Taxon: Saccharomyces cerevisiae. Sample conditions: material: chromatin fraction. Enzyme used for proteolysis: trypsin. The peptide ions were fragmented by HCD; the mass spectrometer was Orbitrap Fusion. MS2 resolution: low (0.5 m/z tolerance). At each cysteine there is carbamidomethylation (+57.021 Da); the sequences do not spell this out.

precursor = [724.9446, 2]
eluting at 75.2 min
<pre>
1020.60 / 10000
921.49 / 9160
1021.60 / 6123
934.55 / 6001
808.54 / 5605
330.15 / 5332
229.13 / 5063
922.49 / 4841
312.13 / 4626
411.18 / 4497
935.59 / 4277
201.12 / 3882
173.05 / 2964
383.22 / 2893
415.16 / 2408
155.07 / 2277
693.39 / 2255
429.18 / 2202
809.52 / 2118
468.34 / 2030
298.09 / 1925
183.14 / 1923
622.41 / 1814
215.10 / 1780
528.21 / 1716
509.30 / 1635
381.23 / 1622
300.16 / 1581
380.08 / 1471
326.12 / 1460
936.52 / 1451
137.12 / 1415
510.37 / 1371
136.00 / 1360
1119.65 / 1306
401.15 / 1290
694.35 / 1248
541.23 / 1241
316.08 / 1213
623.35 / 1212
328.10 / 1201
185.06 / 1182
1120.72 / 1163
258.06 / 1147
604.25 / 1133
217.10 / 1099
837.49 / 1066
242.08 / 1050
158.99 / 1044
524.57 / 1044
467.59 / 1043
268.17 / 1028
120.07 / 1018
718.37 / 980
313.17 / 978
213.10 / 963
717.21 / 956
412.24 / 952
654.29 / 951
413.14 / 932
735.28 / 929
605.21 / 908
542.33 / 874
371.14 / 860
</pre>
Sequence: IDTVVLDALQLLK[Label:13C(6)15N(2)]
Estimated probability: 0.99
Modifications: a heavy SILAC label on K13
Elemental formula: C60[13C]6H117N13[15N]2O20
Calculated mass: 1447.8741 Da
Share of listed intensity explained: 58%
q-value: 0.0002
Observed mass: 1447.875 Da
Stretches of unproven order: I1-D2
Labelled peaks: y9 = 1020.60, y8 = 921.49, y9 iso1 = 1021.60, y7 = 808.54, b3 = 330.15, b2 = 229.13, y8 iso1 = 922.49, b3-H2O = 312.13, b4-H2O = 411.18, a2 = 201.12, y1 = 155.07, y6 = 693.39, b4 = 429.18, y7 iso1 = 809.52, y5 = 622.41, b5 = 528.21, y4 = 509.30, y3 = 381.23, y1-H2O = 137.12, y10 = 1119.65, a4 = 401.15, y6 iso1 = 694.35, y10 iso1 = 1120.72, y2 = 268.17, b4-H2O iso1 = 412.24